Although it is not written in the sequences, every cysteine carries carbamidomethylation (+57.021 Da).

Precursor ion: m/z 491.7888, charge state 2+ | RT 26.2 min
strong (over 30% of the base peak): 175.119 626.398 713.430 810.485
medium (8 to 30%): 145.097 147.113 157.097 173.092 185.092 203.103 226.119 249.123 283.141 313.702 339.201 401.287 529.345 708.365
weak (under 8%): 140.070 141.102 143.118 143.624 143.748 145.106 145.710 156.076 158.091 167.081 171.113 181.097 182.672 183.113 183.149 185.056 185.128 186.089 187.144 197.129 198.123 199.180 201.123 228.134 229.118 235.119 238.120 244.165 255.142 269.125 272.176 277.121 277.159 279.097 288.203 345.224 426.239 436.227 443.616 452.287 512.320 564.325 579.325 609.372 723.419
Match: ATPSPQLIR (99%)
Elemental formula: C43H75N13O13
Monoisotopic mass: 981.5607 Da
Precursor error: +2.4 ppm
Bonds covered: 7 of 8
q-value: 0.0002
Protein's organism: Madurella mycetomatis
Precursor neutral mass: 981.563 Da
Order not shown by the fragments: A1-T2
Identified fragments:
* 145.097 = a2
* 157.097 = int(PS-CO)
* 158.091 = y1-NH3
* 167.081 = int(PS-H2O)
* 173.092 = b2
* 175.119 = y1
* 185.092 = int(PS)
* 198.123 = int(PQ-CO)
* 226.119 = int(PQ)
* 288.203 = y2
* 313.702 = y5^2
* 339.201 = int(PQL)
* 401.287 = y3
* 452.287 = int(PQLI)
* 512.320 = y4-NH3
* 529.345 = y4
* 609.372 = y5-NH3
* 626.398 = y5
* 713.430 = y6
* 810.485 = y7

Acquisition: The sample originates from Madurella mycetomatis. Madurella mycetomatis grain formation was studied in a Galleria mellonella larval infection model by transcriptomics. Recorded for this sample: strain: MM55; material: mycelia; treatment: iron limitation; time: 7 days; medium: iron-deplete yeast nitrogen base with glucose and glutamine, pH 6.5; extract: SDS lysate, FASP tryptic digest. Enzymatic digestion was performed using trypsin. Note that the data were acquired on Q Exactive with HCD fragmentation.